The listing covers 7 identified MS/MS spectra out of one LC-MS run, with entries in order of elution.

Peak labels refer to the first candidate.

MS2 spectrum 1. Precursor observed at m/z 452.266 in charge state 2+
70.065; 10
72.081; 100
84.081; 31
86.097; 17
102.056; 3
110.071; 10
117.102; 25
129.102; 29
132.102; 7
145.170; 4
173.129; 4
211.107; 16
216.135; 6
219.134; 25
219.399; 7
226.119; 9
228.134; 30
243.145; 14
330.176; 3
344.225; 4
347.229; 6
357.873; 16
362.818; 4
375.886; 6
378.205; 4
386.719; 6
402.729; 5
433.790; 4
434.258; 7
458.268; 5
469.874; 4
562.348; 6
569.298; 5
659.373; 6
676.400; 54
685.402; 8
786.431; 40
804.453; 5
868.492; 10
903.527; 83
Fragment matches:
- 132.10: y1
- 219.13: y2
- 347.23: y3
- 434.26: y4
- 562.35: y5
- 676.40: y6
- 804.45: y7
- 402.73: y7++
- 228.13: b2
- 685.40: b6
- 386.72: b7++
- 659.37: y6-NH3
- 211.11: b2-NH3
- 378.21: b7-NH3++
- 903.53: p
- 216.14: int(KS)
- 243.15: int(NK)
- 330.18: int(NKS)
- 72.08: imm V
- 84.08: imm K-NH3
- 86.10: imm L/I
Best candidate: VQNKSKSL (prob. 0.99)
Explained intensity: 69%
Species: Homo sapiens

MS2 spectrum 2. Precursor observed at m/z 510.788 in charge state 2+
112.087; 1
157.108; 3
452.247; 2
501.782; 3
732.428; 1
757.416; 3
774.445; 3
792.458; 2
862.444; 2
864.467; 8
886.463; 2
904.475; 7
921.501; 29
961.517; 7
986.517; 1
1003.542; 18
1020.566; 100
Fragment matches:
- 864.47: y7
- 774.45: b6
- 452.25: b7++
- 757.42: b6-NH3
- 886.46: b7-NH3
- 501.78: p-H2O++
- 1020.57: p
- 112.09: imm R-NH3
Best candidate: RPVQHREV (prob. 0.90)
Explained intensity: 63%
Species: Homo sapiens

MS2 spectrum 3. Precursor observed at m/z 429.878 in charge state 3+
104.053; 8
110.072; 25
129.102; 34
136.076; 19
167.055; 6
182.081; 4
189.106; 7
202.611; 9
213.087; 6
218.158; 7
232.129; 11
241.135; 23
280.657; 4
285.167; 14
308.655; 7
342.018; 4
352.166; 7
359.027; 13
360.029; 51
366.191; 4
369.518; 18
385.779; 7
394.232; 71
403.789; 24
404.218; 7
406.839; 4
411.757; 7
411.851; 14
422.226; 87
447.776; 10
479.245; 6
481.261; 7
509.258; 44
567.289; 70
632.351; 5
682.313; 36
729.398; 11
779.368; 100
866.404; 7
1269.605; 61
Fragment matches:
- 182.08: y1
- 567.29: y4
- 682.31: y5
- 779.37: y6
- 866.40: y7
- 285.17: b2
- 422.23: b3
- 509.26: b4
- 404.22: b3-H2O
- 202.61: b3-H2O++
- 352.17: b6-H2O++
- 394.23: a3
- 481.26: a4
- 213.09: int(PD)
- 110.07: imm H
- 136.08: imm Y
Best candidate: RQHSPDTRQY (prob. 0.99)
Explained intensity: 60%
Species: Homo sapiens

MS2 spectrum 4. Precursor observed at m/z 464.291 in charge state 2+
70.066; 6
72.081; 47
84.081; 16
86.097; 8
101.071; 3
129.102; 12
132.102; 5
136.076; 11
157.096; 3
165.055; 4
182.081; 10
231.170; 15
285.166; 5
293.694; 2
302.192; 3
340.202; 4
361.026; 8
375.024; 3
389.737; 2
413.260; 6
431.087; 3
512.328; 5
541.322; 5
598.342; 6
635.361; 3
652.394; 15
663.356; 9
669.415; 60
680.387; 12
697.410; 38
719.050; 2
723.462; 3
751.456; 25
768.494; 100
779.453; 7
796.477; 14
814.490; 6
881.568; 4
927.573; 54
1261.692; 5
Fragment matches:
- 132.10: y1
- 231.17: y2
- 285.17: b2
- 413.26: b3
- 541.32: b4
- 598.34: b5
- 697.41: b6
- 796.48: b7
- 680.39: b6-NH3
- 340.20: b6-H2O++
- 779.45: b7-NH3
- 389.74: b7-H2O++
- 669.42: a6
- 927.57: p
- 72.08: imm V
- 84.08: imm K-NH3
- 86.10: imm L/I
- 101.07: imm Q
Best candidate: RQKQGVVL (prob. 0.99)
Explained intensity: 56%
Species: Homo sapiens

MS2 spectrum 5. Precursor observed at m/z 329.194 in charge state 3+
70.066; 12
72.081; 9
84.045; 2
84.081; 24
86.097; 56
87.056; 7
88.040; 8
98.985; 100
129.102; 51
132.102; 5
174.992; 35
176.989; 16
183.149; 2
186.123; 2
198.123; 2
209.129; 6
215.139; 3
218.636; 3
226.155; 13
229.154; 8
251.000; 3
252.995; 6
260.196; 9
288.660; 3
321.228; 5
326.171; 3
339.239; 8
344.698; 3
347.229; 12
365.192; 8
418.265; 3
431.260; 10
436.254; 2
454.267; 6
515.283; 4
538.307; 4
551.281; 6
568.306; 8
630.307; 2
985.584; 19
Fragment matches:
- 132.10: y1
- 260.20: y2
- 347.23: y3
- 418.27: y4
- 226.16: b2
- 339.24: b3
- 454.27: b4
- 568.31: b5
- 515.28: y5-NH3
- 630.31: y6-NH3
- 209.13: b2-NH3
- 321.23: b3-H2O
- 436.25: b4-H2O
- 551.28: b5-NH3
- 326.17: int(PLD)
- 70.07: imm P
- 84.08: imm K-NH3
- 86.10: imm L/I
- 87.06: imm N
- 88.04: imm D
Best candidate: KPLDNASKL (prob. 0.99)
Explained intensity: 41%
Species: Homo sapiens

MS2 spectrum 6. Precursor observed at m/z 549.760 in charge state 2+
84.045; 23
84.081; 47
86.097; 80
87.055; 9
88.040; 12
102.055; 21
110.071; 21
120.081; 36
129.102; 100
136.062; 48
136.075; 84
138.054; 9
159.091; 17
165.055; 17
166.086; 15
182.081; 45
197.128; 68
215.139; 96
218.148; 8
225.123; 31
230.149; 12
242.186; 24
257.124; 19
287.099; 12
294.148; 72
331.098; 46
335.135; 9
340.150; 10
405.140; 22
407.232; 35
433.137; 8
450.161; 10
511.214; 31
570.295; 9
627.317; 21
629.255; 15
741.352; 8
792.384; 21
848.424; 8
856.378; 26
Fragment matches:
- 294.15: y2
- 407.23: y3
- 570.30: y4
- 627.32: y5
- 741.35: y6
- 856.38: y7
- 230.15: y2-CH4SO
- 792.38: y7-CH4SO
- 225.12: b2-H2O
- 340.15: b3-H2O
- 511.21: b5-H2O
- 102.06: a1
- 215.14: a2
- 242.19: int(LK)
- 287.10: int(DNG)
- 335.14: int(NGY)
- 450.16: int(DNGY)
- 84.05: imm E-H2O
- 84.08: imm K-NH3
- 86.10: imm L/I
- 87.06: imm N
- 88.04: imm D
- 136.08: imm Y
Best candidate: EIDNGYLKM(+15.99) (prob. 0.99)
Explained intensity: 58%
Species: Homo sapiens

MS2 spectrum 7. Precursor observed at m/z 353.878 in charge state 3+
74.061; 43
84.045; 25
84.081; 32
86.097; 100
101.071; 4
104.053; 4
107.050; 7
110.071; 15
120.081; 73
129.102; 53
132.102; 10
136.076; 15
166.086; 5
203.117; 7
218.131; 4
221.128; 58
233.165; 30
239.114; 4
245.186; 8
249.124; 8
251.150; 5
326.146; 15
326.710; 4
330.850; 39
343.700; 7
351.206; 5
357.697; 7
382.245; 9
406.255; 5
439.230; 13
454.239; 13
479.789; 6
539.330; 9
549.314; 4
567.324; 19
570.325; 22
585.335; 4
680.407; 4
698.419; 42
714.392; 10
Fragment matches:
- 132.10: y1
- 245.19: y2
- 382.25: y3
- 570.33: y5
- 698.42: y6
- 406.26: y7++
- 479.79: y8++
- 249.12: b2
- 680.41: y6-H2O
- 74.06: a1
- 221.13: a2
- 239.11: int(TH)
- 251.15: int(HL)
- 326.15: int(STH)
- 439.23: int(STHL)
- 454.24: int(KSTH)
- 84.08: imm K-NH3
- 86.10: imm L/I
- 110.07: imm H
- 120.08: imm F
Best candidate: TFIKSTHLL (prob. 0.99)
Explained intensity: 65%
Species: Homo sapiens

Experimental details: The sample is from Homo sapiens. Undigested sample; no protease applied. Mass spectrometer: orbitrap.